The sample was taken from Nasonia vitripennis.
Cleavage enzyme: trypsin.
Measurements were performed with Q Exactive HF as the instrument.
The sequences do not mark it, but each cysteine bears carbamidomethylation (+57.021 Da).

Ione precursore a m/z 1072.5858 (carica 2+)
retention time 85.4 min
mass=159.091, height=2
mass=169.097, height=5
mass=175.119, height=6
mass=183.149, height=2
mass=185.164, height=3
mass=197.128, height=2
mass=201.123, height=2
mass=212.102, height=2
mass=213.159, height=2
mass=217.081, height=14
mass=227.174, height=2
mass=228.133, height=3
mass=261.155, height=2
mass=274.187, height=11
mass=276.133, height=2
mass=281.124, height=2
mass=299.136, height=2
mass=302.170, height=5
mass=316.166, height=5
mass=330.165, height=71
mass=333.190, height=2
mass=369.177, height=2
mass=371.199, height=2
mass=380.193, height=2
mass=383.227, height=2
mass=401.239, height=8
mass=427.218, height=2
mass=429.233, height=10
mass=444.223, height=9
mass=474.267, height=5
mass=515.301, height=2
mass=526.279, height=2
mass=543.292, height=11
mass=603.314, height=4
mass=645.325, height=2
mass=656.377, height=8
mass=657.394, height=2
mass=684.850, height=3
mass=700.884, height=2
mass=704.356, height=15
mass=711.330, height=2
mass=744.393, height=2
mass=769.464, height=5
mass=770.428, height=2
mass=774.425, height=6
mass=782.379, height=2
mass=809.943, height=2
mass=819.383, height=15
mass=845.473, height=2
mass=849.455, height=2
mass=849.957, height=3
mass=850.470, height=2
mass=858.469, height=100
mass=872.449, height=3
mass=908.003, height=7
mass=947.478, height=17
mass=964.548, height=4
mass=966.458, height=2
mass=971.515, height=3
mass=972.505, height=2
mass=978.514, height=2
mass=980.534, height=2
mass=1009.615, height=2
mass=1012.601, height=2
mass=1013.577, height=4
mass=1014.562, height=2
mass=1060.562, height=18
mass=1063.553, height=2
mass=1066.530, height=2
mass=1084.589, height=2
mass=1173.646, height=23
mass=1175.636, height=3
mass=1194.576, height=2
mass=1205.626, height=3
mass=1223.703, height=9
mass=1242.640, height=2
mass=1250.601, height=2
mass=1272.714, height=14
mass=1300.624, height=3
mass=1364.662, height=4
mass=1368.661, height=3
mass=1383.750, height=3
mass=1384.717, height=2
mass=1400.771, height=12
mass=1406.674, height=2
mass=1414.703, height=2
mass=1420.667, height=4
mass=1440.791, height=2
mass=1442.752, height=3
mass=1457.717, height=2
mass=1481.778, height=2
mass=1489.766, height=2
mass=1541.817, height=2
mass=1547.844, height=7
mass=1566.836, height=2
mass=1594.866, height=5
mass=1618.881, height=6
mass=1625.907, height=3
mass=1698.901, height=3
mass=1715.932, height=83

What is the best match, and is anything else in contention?
TDLVPAFQVLLKDTEAEVR (almost certain)

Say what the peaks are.
PA internal 169.097; y1 175.119; LV-CO internal 185.164; VP internal 197.128; LV internal 213.159; b2 217.081; LL internal 227.174; QV internal 228.133; y2 274.187; FQ internal 276.133; a3 302.170; PAF internal 316.166; b3 330.165; a4 401.239; b4 429.233; PAFQ internal 444.223; y4 474.267; PAFQV internal 543.292; y5 603.314; PAFQVL internal 656.377; y12++ 700.884; y6 704.356; b7 744.393; y13++ 774.425; y14++ 809.943; y7 819.383; y15-H2O++ 849.455; y15-NH3++ 849.957; y15++ 858.469; b8 872.449; y16++ 908.003; y8 947.478; y17++ 964.548; b9 971.515; y9 1060.562; y10 1173.646; y11 1272.714; y12-NH3 1383.750; y12 1400.771; y13 1547.844; y14 1618.881; y15-NH3 1698.901; y15 1715.932

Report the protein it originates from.
Protein phosphatase PP2A regulatory subunit A (100117468, A0A7M7T7M8), residues 283 to 301.